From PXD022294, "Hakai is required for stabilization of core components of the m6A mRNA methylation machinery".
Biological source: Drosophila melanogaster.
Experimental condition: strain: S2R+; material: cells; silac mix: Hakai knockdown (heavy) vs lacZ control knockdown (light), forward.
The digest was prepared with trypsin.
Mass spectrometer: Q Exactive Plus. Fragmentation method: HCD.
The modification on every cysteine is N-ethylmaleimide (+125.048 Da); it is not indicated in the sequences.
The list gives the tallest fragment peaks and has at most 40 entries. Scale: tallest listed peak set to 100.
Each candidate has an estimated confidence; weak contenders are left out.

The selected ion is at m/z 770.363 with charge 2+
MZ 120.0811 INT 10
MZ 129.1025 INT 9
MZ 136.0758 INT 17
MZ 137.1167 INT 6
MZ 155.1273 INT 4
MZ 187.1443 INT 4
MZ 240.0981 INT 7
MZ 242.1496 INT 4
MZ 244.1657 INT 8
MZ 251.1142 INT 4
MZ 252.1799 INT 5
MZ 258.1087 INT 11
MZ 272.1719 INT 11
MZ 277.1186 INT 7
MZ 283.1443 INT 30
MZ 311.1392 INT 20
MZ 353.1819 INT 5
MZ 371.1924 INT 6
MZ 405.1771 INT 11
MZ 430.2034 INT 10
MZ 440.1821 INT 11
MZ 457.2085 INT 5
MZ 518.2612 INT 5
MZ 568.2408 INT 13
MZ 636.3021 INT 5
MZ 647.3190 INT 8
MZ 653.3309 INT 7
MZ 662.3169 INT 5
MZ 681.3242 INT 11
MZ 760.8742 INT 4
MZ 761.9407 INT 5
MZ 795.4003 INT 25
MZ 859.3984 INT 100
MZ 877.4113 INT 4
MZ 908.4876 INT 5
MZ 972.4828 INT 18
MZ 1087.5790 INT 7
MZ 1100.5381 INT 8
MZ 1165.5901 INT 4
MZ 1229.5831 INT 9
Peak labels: 272.1719 (y2 +PR), 647.3190 (y5 +EM[Oxidation]V), 859.3984 (y7 +PD), 430.2034 (y7++), 972.4828 (y8 +L), 1100.5381 (y9 +Q), 1229.5831 (y10 +E), 311.1392 (b2 +YF), 440.1821 (b3 +E), 568.2408 (b4 +Q), 681.3242 (b5 +L), 795.4003 (y7-CH4SO), 908.4876 (y8-CH4SO), 1165.5901 (y10-CH4SO), 283.1443 (a2), 653.3309 (a5), 240.0981 (EQ-H2O internal), 242.1496 (QL internal), 258.1087 (EQ internal), 277.1186 (FE internal), 353.1819 (EQL-H2O internal), 371.1924 (EQL internal), 405.1771 (FEQ internal), 518.2612 (FEQL internal), 120.0811 (imm(F)), 136.0758 (imm(Y))
Sequences that fit:
1) YFEQLPDEM[Oxidation]VPR | 99%
Calculated mass: 1538.7075 Da
Bonds covered: 6 of 11
Organism: Drosophila melanogaster
Order not shown by the fragments: Y1-F2, P6-D7, E8-V10, P11-R12